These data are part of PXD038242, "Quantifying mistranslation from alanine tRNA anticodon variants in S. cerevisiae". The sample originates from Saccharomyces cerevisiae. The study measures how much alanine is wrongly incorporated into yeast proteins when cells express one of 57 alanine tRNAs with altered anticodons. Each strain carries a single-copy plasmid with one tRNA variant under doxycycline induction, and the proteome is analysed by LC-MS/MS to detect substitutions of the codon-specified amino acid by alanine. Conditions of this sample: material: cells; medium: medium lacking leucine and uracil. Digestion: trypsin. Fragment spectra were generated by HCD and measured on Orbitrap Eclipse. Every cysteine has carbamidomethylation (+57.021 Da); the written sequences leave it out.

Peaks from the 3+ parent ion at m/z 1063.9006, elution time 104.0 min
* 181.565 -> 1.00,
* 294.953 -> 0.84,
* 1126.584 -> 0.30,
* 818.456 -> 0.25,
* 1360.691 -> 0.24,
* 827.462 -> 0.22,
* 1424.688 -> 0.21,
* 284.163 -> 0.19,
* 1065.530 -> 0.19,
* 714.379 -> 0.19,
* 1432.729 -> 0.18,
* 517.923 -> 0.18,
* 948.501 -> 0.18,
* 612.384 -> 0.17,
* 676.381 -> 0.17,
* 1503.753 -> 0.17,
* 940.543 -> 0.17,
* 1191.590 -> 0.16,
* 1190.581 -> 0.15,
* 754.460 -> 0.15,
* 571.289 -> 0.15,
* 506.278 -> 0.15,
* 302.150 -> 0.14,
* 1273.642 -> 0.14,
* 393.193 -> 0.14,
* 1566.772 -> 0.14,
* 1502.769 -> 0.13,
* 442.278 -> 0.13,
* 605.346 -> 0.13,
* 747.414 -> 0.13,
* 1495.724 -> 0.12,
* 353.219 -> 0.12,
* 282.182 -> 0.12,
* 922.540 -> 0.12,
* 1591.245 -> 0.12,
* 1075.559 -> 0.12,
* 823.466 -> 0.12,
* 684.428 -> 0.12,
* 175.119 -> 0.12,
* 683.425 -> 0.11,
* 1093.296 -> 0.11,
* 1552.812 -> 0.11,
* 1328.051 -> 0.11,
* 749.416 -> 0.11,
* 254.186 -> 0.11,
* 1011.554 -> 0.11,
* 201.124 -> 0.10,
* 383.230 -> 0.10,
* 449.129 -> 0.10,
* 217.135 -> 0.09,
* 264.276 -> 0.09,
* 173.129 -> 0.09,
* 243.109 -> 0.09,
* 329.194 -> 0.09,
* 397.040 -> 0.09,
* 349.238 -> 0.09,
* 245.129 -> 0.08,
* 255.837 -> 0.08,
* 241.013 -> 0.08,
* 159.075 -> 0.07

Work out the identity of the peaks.
a2 = 173.13, y1 = 175.12, b2 = 201.12, y4-NH3^2 = 245.13, int PAI = 282.18, b3-H2O = 284.16, int PFG = 302.15, y3-CH4SO = 329.19, int PAIA = 353.22, b4-H2O = 383.23, y3 = 393.19, y4-CH4SO = 442.28, y4 = 506.28, int PFGTPA = 571.29, y5 = 605.35, y6-CH4SO = 612.38, y6 = 676.38, y7-CH4SO = 683.43, b7 = 714.38, y7 = 747.41, y8-CH4SO = 754.46, y8 = 818.46, b8 = 827.46, b9-H2O = 922.54, b9 = 940.54, y10-CH4SO = 1011.55, y10 = 1075.56, y11-CH4SO = 1126.58, y11 = 1190.58, y11+i = 1191.59, y13-CH4SO = 1360.69, y13 = 1424.69, y14 = 1495.72, y15-CH4SO = 1502.77, y15 = 1566.77

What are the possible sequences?
VTTVANQLLPFGTPAIAASFDQEAAAVLM(ox)AR
Reliability: very strong

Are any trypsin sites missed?
No missed sites.

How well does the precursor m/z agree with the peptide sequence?
We calculate m/z 1063.8919, so the error is +8.1 ppm.

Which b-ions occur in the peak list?
b2, b7, b8 and b9.